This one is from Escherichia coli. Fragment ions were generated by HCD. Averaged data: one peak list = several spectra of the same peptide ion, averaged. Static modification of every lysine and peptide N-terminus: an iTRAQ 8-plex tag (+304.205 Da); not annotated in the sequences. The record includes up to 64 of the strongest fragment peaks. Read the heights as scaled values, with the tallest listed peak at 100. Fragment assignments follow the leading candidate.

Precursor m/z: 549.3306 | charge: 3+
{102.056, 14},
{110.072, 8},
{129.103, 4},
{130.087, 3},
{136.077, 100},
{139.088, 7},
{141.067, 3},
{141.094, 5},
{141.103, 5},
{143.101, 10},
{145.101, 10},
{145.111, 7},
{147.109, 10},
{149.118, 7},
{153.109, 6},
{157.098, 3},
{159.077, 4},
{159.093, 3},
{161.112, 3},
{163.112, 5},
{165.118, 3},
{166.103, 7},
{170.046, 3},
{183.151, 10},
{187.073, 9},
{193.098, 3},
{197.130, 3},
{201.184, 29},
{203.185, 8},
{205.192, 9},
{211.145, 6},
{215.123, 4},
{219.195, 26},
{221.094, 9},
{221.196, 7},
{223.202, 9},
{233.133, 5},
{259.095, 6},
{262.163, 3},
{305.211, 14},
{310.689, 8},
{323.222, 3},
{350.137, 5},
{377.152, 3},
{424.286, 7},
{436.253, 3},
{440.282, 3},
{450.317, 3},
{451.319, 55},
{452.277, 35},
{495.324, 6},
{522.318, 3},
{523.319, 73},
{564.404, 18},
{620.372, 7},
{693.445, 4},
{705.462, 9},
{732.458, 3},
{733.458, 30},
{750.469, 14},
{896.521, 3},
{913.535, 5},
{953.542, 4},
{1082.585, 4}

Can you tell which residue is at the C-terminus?
K, lysine.

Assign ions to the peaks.
451.319	y1+
564.404	y2+
693.445	y3+
750.469	y4+
913.535	y5+
523.319	b2+
620.372	b3+
733.458	b4+
896.521	b5+
953.542	b6+
1082.585	b7+
732.458	y4-H2O+
424.286	a1+
495.324	a2+
705.462	a4+
159.077	internal GE-CO
183.151	internal PL-CO
187.073	internal GE
193.098	internal YG-CO
211.145	internal PL
221.094	internal YG
350.137	internal YGE
102.056	immonium E
136.077	immonium Y
305.211	intact tag

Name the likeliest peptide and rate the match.
* FAPLYGELK: 99%

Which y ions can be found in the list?
y1, y2, y3, y4 and y5.

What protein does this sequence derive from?
Putative oxidoreductase YceM (yceM, P75931), residues 125 to 133.